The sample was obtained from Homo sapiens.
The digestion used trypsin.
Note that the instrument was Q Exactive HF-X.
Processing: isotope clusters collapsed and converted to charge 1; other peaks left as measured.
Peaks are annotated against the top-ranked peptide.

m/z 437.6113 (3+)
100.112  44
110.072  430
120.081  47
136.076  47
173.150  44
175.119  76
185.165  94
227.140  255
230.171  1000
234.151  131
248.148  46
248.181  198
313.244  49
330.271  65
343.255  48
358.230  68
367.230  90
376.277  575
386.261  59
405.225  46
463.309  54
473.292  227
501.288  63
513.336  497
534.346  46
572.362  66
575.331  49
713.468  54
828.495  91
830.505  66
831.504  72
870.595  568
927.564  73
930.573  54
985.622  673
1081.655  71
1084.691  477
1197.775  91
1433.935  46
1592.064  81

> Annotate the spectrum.
110.072: immonium H, 227.140: b2, 230.171: tag ion, 376.277: y1, 473.292: int DK(+229.16), 513.336: y2, 572.362: int VDK(+229.16), 870.595: y3, 985.622: y4, 1084.691: y5, 1197.775: y6

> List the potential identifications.
(+42.01)-ALVDK(+229.16)HK(+229.16)
Estimated confidence: secure, 99%
Competing matches: none close

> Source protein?
C-terminal-binding protein 2 (CTBP2, P56545), residues 2 to 8.

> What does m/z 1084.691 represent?
The peak at m/z 1084.691 is assigned to y5, which represents the last 5 residues (VDKHK), charge 1+.

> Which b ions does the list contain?
b2.

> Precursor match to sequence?
Calc. m/z 437.6114, error -0.2 ppm.